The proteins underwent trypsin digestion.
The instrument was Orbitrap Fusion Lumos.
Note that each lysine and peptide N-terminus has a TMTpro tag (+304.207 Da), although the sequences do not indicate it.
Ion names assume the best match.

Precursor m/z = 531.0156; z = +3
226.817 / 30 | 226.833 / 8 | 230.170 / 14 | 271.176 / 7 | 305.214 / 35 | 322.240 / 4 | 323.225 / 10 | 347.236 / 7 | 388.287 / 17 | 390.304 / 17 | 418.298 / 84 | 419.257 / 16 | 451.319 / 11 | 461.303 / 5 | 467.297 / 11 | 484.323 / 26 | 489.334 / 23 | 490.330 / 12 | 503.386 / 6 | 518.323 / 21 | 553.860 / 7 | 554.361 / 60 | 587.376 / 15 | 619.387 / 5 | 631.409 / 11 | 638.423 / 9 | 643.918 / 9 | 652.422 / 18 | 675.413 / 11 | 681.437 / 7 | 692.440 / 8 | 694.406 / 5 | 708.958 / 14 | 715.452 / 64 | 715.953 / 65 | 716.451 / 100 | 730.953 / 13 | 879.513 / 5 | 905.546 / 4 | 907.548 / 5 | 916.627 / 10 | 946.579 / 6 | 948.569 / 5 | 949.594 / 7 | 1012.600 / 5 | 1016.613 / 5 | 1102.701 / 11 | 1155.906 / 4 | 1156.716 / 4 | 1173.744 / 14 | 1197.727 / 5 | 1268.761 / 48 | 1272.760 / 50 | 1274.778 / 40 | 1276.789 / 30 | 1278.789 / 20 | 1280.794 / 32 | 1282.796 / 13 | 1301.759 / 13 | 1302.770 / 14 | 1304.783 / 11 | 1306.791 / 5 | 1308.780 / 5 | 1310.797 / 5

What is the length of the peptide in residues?
It contains 8 residues.

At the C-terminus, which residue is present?
Arginine, symbol R.

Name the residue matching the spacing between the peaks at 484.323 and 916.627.
The two peaks differ by 432.304; this matches lysine (K) with a TMTpro tag, residue mass 432.302.

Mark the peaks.
484.323,y4
916.627,y5
1102.701,y6
1173.744,y7
587.376,y7++
418.298,b1
489.334,b2
675.413,b3
554.361,b4++
652.422,b6++
708.958,b7++
271.176,y2-NH3
467.297,y4-NH3
1156.716,y7-NH3
390.304,a1
305.214,cleaved tag

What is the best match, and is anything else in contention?
LAWKPVLR
Match probability: 0.99